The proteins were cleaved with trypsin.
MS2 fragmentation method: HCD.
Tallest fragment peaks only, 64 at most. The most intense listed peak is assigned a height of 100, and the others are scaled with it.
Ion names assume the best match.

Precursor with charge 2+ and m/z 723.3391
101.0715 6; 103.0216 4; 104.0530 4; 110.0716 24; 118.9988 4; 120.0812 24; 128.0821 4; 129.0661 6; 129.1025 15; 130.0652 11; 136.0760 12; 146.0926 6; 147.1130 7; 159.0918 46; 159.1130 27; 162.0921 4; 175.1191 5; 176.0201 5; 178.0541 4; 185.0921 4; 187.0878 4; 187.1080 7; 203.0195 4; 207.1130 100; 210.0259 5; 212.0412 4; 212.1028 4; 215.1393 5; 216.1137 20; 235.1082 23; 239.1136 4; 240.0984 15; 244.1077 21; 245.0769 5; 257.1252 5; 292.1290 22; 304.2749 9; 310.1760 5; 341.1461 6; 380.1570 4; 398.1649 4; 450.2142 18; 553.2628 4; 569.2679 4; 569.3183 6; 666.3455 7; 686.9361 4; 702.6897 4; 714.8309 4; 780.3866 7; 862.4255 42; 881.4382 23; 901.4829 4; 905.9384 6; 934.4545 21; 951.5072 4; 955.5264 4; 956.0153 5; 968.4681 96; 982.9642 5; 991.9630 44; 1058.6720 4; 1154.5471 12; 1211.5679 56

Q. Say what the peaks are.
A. 120.08 -> immonium F, 129.10 -> y1-H2O, 136.08 -> immonium Y, 147.11 -> y1, 159.09 -> immonium W, 207.11 -> a2, 216.11 -> internal-GW-CO, 235.11 -> b2, 244.11 -> internal-GW, 292.13 -> b3, 310.18 -> y2, 553.26 -> y4, 569.27 -> y9-NH3 2+, 666.35 -> y5, 714.83 -> precursor-NH3 2+, 780.39 -> y6, 881.44 -> y7, 968.47 -> y8, 1154.55 -> y9, 1211.57 -> y10

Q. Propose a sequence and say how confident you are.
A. SFGWSTNLNEYK
Certainty: very strong, 99%

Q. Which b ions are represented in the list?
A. b2 and b3.

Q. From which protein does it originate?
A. Zinc finger protein 721 (ZNF721, Q8TF20), residues 721 to 732.

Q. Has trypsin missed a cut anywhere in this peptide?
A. None.